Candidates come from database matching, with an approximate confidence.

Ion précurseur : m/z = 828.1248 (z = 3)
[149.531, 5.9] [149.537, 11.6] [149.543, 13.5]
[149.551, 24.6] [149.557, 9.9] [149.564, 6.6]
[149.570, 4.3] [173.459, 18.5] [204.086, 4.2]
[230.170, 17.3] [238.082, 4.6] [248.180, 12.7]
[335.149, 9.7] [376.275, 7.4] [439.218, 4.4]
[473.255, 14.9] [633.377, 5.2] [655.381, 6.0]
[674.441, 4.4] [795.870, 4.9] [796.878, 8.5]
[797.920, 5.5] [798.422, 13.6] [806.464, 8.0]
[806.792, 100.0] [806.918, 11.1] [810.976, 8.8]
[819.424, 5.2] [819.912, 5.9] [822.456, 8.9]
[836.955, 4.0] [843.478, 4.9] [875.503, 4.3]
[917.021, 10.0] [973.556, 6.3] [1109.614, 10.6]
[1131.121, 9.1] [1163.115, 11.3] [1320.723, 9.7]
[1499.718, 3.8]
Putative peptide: (tmt)-QDLPDAM(ox)K(tmt)PHEIQEK(tmt) [90%]
PTMs: a TMT 6/10/11-plex tag on the N-terminus, oxidation on M7, a TMT 6/10/11-plex tag on K8 and a TMT 6/10/11-plex tag on K15
Chemical formula: C100[13C]12H183N24[15N]3O33S
Error: +0.8 ppm
Bonds covered: 6 of 14
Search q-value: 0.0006
From protein: ADP-ribosylation factor 6 (ARF6, P62330)
Taxon: Homo sapiens
Residues whose order the peaks leave open: Q1-D2, L3-D5, A6-K8, P9-H10, E11-I12, Q13-E14
Peak identities: intact tag = 230.170, y1 = 376.275, b2 = 473.255, y3 = 633.377, b5 = 798.422, parent-CH4SO+++ = 806.792, parent-NH3+++ = 822.456, y5 = 875.503, y7 = 1109.614

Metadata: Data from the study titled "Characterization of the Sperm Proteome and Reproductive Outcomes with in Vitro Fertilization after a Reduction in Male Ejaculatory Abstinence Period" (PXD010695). The biological material was derived from Homo sapiens. Conditions of this sample: material: sperm from semen; clinical group: normal. The protein sample was treated with trypsin for digestion. MS instrument: Orbitrap Fusion | fragmentation: HCD.